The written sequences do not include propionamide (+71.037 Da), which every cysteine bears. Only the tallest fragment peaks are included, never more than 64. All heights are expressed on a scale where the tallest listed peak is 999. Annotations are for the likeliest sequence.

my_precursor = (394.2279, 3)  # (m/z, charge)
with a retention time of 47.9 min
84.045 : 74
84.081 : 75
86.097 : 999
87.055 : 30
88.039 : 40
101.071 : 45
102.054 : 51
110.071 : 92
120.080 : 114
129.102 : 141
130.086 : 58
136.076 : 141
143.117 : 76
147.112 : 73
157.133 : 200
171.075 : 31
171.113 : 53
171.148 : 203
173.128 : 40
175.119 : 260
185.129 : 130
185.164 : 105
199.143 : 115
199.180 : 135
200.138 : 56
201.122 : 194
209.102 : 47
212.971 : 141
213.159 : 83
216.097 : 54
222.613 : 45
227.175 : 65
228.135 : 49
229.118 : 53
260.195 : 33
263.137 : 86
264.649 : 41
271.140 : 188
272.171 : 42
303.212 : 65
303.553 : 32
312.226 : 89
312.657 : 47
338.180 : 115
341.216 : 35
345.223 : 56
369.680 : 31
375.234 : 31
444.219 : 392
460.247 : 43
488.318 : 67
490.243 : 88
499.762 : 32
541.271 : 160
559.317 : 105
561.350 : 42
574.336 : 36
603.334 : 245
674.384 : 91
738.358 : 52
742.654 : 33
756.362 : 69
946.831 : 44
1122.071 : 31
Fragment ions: 175.119 is y1 +R; 444.219 is y4 +PGD; 222.613 is y4++; 541.271 is y5 +P; 271.140 is y5++; 756.362 is y7 +NT; 199.143 is b2 +VV; 312.226 is b3 +L; 312.657 is y6-H2O++; 738.358 is y7-H2O; 369.680 is y7-H2O++; 171.148 is a2; 185.164 is int(VL-CO); 199.180 is int(LI-CO); 200.138 is int(IN-CO); 213.159 is int(VL); 216.097 is int(NT); 227.175 is int(LI); 228.135 is int(IN); 341.216 is int(LIN); 86.097 is Imm-L/I; 87.055 is Imm-N; 88.039 is Imm-D
Likeliest peptide: VVLINTPPGDR
Confidence: 99%
Modified residues: none | Calculated mass: 1179.6612 Da | Mass error: +0.6 ppm | Backbone bonds with an ion: 6 of 10 | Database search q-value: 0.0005 | From protein: Putative hydroxypyruvate isomerase (HYI, E1BAZ4) | Organism: Bos taurus | Neutral mass: 1179.662 Da | Order not shown by the fragments: N5-T6, P8-D10

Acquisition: The biological material was derived from Bos taurus. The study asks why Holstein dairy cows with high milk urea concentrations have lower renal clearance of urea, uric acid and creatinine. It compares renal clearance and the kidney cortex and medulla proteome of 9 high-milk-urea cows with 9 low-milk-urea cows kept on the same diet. Proteolytic enzyme: trypsin. For these measurements the instrument was Q Exactive HF.